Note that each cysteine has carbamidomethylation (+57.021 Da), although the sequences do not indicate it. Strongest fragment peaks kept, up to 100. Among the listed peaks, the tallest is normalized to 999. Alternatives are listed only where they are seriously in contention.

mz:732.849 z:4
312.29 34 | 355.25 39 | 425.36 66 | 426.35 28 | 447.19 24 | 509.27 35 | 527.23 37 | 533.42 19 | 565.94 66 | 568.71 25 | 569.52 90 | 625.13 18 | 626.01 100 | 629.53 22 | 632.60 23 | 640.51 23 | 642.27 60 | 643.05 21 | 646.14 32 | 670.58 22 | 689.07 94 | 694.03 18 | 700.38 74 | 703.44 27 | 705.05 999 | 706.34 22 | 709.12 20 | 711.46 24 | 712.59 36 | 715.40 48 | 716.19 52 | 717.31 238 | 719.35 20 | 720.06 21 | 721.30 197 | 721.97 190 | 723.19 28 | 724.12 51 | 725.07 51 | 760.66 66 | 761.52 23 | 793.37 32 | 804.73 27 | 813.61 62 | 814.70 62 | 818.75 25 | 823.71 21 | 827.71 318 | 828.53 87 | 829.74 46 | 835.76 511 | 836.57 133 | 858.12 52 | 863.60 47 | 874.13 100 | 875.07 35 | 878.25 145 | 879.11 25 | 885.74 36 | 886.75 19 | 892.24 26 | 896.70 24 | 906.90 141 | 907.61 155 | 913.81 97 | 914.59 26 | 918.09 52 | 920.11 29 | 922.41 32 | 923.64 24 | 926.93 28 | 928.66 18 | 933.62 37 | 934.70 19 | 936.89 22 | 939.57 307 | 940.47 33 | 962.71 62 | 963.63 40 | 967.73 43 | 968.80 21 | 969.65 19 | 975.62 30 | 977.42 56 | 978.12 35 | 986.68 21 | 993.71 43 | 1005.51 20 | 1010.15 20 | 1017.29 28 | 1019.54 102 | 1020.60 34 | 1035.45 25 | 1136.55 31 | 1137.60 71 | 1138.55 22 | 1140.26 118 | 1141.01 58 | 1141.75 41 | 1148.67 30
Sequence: IPVDPKPEEPTSFFYM[Oxidation]SEDALEKDK
Conf.: good, 90%
Next best: none in contention
PTMs: oxidation on M16; Calculated monoisotopic mass: 2927.3787 Da; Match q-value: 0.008; Protein: Arb2 domain-containing protein (CGI_10003651, K1R8U3); Location: 178-202; Organism: Magallana gigas; Order not fixed by the main ion series: I1-P2, V3-D4, P5-E9, T11-D19, A20-K25
Peaks accounted for:
425.36	b4
703.44	y6
835.76	y21+++
874.13	y22+++ or b15++
906.90	y23+++
913.81	y15++
1005.51	b9
1140.26	y19++ or b20-H2O++

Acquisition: Sampled organism(s): Magallana gigas. Experimental condition: material: gill mitochondria; extract: phosphoprotein-enriched mitochondrial proteins. Protease for the digest: trypsin. MS2 resolution: low (0.5 m/z tolerance).